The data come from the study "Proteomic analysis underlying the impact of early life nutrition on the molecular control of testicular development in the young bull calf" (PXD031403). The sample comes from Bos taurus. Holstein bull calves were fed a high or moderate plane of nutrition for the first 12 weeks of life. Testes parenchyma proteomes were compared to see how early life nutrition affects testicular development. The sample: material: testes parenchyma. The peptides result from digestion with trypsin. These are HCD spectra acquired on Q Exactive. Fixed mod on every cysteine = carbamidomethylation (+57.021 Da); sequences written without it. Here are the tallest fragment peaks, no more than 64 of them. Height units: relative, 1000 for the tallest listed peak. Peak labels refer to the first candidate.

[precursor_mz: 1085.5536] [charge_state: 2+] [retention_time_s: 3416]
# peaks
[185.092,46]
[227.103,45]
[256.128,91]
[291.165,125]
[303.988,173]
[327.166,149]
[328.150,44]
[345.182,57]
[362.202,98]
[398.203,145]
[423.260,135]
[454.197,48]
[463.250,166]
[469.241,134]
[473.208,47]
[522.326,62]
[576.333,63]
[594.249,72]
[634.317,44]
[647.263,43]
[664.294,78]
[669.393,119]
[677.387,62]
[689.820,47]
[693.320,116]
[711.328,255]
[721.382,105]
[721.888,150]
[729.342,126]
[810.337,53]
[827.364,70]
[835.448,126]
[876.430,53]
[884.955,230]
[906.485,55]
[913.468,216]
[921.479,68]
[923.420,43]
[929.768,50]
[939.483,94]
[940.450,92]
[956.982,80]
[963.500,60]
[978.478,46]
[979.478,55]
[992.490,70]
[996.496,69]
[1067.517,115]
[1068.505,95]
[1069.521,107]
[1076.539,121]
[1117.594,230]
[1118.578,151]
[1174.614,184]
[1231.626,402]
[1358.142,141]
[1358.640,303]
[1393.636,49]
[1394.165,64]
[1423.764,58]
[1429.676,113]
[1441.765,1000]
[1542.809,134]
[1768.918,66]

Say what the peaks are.
291.165 -> y3+ +GSK, 362.202 -> y4+ +A, 463.250 -> y5+ +T, 576.333 -> y6+ +L, 677.387 -> y7+ +T, 835.448 -> y9+ +SA, 906.485 -> y10+ +A, 963.500 -> y11+ +G, 1117.594 -> y13+ +PG, 1174.614 -> y14+ +G, 1231.626 -> y15+ +G, 1441.765 -> y17+ +PL, 721.382 -> y17++, 1542.809 -> y18+ +T, 1768.918 -> y20+ +PE, 884.955 -> y20++, 913.468 -> y21++ +G, 956.982 -> y22++ +S, 992.490 -> y23++ +A, 729.342 -> b8+, 939.483 -> b10+ +PL, 996.496 -> b11+ +G, 1423.764 -> y17-H2O+, 876.430 -> y20-NH3++, 327.166 -> b4-H2O+, 711.328 -> b8-H2O+, 921.479 -> b10-H2O+, 978.478 -> b11-H2O+, 1076.539 -> prec-H2O++, 227.103 -> int. PE, 328.150 -> int. PET, 721.888 -> y17++ 13C, 979.478 -> b11-H2O+ 13C

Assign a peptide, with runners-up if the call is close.
VSASGPETPLGGPGGASATLTAGSK, probability 99%

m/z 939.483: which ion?
m/z 939.483 = b10+; the first 10 residues (VSASGPETPL), charge 1+.

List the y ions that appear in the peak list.
y3, y4, y5, y6, y7, y9, y10, y11, y13, y14, y15, y17, y18, y20, y21, y22 and y23.

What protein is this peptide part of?
Inner nuclear membrane protein Man1 (LEMD3, A0AAA9TCE5), residues 109 to 133.

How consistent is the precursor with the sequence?
Expected m/z 1085.5529; deviation +0.6 ppm.